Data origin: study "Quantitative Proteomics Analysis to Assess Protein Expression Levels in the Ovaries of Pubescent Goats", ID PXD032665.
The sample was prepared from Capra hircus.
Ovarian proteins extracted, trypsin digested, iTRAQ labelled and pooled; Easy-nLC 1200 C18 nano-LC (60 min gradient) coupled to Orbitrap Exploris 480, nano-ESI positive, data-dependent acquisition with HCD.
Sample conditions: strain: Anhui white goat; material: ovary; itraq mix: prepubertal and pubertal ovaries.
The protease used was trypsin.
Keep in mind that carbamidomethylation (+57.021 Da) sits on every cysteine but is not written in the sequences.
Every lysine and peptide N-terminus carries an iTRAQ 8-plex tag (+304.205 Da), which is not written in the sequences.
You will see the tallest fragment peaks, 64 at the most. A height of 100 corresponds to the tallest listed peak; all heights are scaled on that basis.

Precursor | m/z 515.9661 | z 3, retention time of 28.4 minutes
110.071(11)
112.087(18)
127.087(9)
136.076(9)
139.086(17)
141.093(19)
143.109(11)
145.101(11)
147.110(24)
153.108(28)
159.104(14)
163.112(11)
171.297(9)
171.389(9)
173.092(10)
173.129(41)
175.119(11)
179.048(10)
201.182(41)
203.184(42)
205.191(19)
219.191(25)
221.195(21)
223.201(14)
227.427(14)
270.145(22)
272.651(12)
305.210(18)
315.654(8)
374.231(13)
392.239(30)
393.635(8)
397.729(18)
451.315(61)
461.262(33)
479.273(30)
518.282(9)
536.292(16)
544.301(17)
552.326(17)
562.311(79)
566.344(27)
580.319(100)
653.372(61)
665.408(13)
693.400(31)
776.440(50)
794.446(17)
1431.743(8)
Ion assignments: 305.210 is whole tag, 392.239 is b1, 451.315 is y1, 461.262 is b2-H2O, 479.273 is b2, 552.326 is a3, 562.311 is b3-H2O, 566.344 is y2, 580.319 is b3, 653.372 is y3, 665.408 is a4, 693.400 is b4, 776.440 is b5-H2O, 794.446 is b5
Candidate: SSTITVSDK, 0.99
Modifications: only the fixed ones
Formula: C52[13C]14H116N16[15N]2O23
Theoretical neutral mass: 1544.8871 Da
Matched intensity: 50%
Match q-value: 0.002
Observed mass: 1544.876 Da
Residues the ladder does not order: none